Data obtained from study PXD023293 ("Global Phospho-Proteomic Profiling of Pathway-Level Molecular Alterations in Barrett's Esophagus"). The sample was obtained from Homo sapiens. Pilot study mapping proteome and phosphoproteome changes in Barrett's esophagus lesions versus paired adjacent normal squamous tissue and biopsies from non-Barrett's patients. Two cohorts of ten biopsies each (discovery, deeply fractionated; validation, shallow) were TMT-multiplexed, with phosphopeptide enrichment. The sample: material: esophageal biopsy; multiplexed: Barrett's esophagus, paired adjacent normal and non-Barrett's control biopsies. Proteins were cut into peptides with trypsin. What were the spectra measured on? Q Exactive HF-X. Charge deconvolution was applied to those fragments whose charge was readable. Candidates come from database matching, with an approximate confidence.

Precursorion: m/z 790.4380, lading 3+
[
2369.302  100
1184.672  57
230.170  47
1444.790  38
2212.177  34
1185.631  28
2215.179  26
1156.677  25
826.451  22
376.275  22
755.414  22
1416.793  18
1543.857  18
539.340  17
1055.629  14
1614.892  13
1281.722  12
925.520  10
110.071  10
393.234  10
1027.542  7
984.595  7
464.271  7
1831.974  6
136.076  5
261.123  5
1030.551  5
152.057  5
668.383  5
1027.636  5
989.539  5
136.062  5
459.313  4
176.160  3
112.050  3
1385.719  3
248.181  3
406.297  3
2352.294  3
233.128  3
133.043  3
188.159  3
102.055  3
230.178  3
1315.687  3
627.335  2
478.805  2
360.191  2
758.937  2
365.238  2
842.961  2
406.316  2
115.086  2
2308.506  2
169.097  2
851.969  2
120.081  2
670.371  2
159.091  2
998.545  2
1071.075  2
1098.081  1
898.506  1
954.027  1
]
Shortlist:
1. (+229.16)-YAYK(+229.16)AEPYVASEYK(+229.16) [99%]
PTMs: a TMT 6/10/11-plex tag on the N-terminus, a TMT 6/10/11-plex tag on K4 and a TMT 6/10/11-plex tag on K14
Formula: C104[13C]12H172N19[15N]3O30
Monoisotopic mass: 2368.2923 Da
Explained intensity: 76%
Bond coverage: 13 of 13
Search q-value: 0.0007
Source protein: Dedicator of cytokinesis protein 9 (DOCK9, Q9BZ29)
Residues whose order the peaks leave open: none
Matched peaks:
[
2369.302  100 = parent
1184.672  57 = b(6)
230.170  47 = cleaved tag
1444.790  38 = b(8)
2212.177  34 = ?
1185.631  28 = y(8)
2215.179  26 = ?
1156.677  25 = a(6)
826.451  22 = y(5)
376.275  22 = y(1)
755.414  22 = y(4)
1416.793  18 = a(8)
1543.857  18 = b(9)
539.340  17 = y(2)
1055.629  14 = b(5)
1614.892  13 = b(10)
1281.722  12 = b(7)
925.520  10 = y(6)
110.071  10 = ?
393.234  10 = b(1)
1027.542  7 = ?
984.595  7 = b(4)
464.271  7 = b(2)
1831.974  6 = ?
136.076  5 = imm Y
261.123  5 = internal PY
1030.551  5 = ?
152.057  5 = ?
668.383  5 = y(3)
1027.636  5 = a(5)
989.539  5 = ?
136.062  5 = ?
459.313  4 = ?
176.160  3 = ?
112.050  3 = ?
1385.719  3 = y(10)
248.181  3 = ?
406.297  3 = ?
2352.294  3 = ?
233.128  3 = internal PY-CO
133.043  3 = ?
188.159  3 = ?
102.055  3 = imm E
230.178  3 = ?
1315.687  3 = ?
627.335  2 = b(3)
478.805  2 = ?
360.191  2 = internal PYV
758.937  2 = ?
365.238  2 = a(1)
842.961  2 = b(11)-NH3++
406.316  2 = ?
115.086  2 = ?
2308.506  2 = ?
169.097  2 = ?
851.969  2 = ?
120.081  2 = ?
670.371  2 = ?
159.091  2 = ?
998.545  2 = ?
1071.075  2 = ?
1098.081  1 = ?
898.506  1 = ?
954.027  1 = ?
]